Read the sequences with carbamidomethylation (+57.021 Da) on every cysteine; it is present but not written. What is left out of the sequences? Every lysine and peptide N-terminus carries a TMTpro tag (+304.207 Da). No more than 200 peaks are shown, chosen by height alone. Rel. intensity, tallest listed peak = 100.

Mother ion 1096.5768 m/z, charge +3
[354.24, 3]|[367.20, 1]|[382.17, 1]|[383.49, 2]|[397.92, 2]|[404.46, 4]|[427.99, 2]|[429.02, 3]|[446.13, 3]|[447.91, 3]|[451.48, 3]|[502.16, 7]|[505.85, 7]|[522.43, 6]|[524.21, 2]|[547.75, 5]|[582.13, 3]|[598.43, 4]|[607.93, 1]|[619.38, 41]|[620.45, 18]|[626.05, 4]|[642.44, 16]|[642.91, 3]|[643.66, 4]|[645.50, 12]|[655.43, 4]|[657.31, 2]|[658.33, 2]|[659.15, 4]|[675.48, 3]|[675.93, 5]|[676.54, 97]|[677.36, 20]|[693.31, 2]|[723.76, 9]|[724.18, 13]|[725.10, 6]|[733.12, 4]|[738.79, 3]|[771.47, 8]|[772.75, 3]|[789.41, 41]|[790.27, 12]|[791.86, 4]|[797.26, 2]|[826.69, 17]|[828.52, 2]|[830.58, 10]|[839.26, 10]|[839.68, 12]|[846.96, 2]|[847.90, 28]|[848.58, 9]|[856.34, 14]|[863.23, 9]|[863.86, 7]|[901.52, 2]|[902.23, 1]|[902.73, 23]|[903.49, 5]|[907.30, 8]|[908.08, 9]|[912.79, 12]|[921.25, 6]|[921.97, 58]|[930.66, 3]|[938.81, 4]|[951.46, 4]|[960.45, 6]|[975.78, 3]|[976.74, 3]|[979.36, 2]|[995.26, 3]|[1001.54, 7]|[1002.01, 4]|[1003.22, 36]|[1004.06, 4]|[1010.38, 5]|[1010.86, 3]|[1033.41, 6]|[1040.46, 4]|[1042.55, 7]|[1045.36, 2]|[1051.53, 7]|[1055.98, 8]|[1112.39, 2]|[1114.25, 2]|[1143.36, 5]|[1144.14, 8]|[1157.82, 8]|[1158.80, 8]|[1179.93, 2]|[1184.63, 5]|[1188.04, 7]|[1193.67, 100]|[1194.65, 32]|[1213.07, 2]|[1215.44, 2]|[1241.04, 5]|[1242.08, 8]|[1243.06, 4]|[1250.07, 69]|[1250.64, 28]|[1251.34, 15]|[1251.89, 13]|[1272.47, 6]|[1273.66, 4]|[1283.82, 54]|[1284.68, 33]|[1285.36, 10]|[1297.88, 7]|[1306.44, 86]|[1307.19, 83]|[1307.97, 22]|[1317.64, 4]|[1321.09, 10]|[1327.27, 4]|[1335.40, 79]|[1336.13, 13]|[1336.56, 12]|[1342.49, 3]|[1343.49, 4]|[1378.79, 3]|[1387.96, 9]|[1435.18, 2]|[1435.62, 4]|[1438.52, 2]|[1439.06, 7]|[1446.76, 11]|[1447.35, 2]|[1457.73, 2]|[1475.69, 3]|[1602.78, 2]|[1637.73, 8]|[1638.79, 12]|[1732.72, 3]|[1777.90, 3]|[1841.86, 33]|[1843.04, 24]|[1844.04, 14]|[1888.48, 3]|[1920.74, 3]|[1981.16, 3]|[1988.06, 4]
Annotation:
y1 +K	451.48
y2 +A	522.43
y3 +P	619.38
y4 +G	676.54
y5 +I	789.41
y6 +L	902.73
y7 +V	1001.54
y10 +PGQ	1283.82
y10++	642.44
y11++ +Y	724.18
y14++ +YGF	907.30
b1 +V	404.46
b4 +SDS	693.31
b8	1157.82
b12	1637.73
b13++ +G	847.90
b14 +F	1841.86
b15++ +Y	1003.22
b16++ +P	1051.53
b18++ +GQ	1144.14
b19++ +V	1193.67
b20++ +L	1250.07
b21++ +I	1306.44
b22++ +G	1335.40
y5-H2O	771.47
y11 or a11	1446.76
y3 iso1	620.45
y4 iso1	677.36
y5 iso1	790.27
y10 iso1	1284.68
b14 iso1	1843.04
Best match: VSDSGLFFDDSYGFYPGQVLIGPAK [very strong, 99%]
Modified residues: only the fixed ones; Precursor error: +1.2 ppm; Backbone bonds with an ion: 16 of 24; Organism: Mus musculus; Observed mass: 3286.709 Da; Peptide ends: one end was not made by the enzyme; Residues the ladder does not order: S2-S4, G5-F8, D9-S11, G17-Q18

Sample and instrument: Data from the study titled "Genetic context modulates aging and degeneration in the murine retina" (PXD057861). The origin of the sample is Mus musculus. Sample details: material: retina; mixed conditions: nine mouse strains at 4, 12 and 18 months, both sexes, plus pooled carrier channel. Proteins were digested with trypsin. Spectra were recorded on Orbitrap Eclipse using CID fragmentation. Fragments were measured at unit resolution, so match them within 0.5 m/z.